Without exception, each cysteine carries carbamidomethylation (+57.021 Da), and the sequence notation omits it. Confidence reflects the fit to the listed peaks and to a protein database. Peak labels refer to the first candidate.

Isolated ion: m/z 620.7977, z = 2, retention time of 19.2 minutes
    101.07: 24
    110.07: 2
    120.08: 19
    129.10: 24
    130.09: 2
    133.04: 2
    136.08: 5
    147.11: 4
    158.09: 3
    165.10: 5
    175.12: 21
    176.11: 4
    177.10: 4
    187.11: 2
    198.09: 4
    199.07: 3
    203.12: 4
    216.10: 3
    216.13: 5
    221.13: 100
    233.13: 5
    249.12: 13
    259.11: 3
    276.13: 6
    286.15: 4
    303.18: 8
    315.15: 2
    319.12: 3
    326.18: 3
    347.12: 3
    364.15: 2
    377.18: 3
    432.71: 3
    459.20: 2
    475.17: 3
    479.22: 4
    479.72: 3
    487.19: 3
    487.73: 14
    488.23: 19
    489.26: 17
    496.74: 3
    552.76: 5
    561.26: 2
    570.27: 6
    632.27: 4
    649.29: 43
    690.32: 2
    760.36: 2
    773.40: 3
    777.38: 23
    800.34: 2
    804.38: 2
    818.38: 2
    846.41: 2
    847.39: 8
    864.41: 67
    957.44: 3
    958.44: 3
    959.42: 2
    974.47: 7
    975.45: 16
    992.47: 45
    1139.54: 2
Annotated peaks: 175.12 -> y(1), 303.18 -> y(2), 489.26 -> y(3), 649.29 -> y(4), 777.38 -> y(5), 864.41 -> y(6), 432.71 -> y(6)²⁺, 992.47 -> y(7), 496.74 -> y(7)²⁺, 1139.54 -> y(8), 570.27 -> y(8)²⁺, 249.12 -> b(2), 377.18 -> b(3), 158.09 -> y(1)-NH3, 286.15 -> y(2)-NH3, 632.27 -> y(4)-NH3, 760.36 -> y(5)-NH3, 847.39 -> y(6)-NH3, 974.47 -> y(7)-H2O, 975.45 -> y(7)-NH3, 487.73 -> y(7)-H2O²⁺, 488.23 -> y(7)-NH3²⁺, 561.26 -> y(8)-H2O²⁺, 221.13 -> a(2), 198.09 -> int. QS-H2O, 216.10 -> int. QS, 216.13 -> int. SK, 276.13 -> int. FQ, 315.15 -> int. WQ, 319.12 -> int. CW-CO, 347.12 -> int. CW, 475.17 -> int. CWQ, 101.07 -> immonium Q, 120.08 -> immonium F, 133.04 -> immonium C(cam)
Peptide candidates:
  TFQSKCWQR (prob. 0.99)
Modified residues: only the fixed ones
Elemental formula: C54H81N17O15S
Calculated mass: 1239.5819 Da
Precursor error: -0.8 ppm
Matched intensity: 82%
Order taken from the database: none

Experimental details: MS/MS fragmentation: HCD. These are synthetic peptides, not a digest.